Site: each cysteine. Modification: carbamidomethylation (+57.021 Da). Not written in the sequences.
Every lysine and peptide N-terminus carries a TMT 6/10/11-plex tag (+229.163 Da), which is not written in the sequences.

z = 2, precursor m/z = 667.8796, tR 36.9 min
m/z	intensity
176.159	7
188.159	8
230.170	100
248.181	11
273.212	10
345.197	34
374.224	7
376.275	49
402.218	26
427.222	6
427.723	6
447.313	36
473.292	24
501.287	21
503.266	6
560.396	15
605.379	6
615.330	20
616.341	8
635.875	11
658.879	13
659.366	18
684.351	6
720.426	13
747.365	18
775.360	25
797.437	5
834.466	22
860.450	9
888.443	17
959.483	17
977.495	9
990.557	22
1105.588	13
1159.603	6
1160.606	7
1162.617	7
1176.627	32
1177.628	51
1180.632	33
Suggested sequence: DGVNCLAK, probability 99%
Modifications: only the fixed ones | Theoretical neutral mass: 1333.7430 Da | Matched intensity: 67% | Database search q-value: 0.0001 | Order taken from the database: none
Labelled peaks:
176.159	7	unassigned
188.159	8	unassigned
230.170	100	tag ion
248.181	11	unassigned
273.212	10	unassigned
345.197	34	b1
374.224	7	a2
376.275	49	y1
402.218	26	b2
427.222	6	unassigned
427.723	6	unassigned
447.313	36	y2
473.292	24	a3
501.287	21	b3
503.266	6	unassigned
560.396	15	y3
605.379	6	unassigned
615.330	20	b4
616.341	8	unassigned
635.875	11	unassigned
658.879	13	prec-18(2+)
659.366	18	prec-17(2+)
684.351	6	unassigned
720.426	13	y4
747.365	18	a5
775.360	25	b5
797.437	5	unassigned
834.466	22	y5
860.450	9	a6
888.443	17	b6
959.483	17	b7
977.495	9	unassigned
990.557	22	y7
1105.588	13	unassigned
1159.603	6	unassigned
1160.606	7	unassigned
1162.617	7	unassigned
1176.627	32	unassigned
1177.628	51	unassigned
1180.632	33	unassigned

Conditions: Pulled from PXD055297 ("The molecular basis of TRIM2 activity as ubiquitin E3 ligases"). Species listed for the study: Homo sapiens and Mus musculus. Experimental condition: method: TMT isobaric labelling, high pH reversed-phase fractionation, nanoLC-MS/MS DDA; fraction: fraction 11. Digestion protease: trypsin. The experiment used HCD for fragmentation.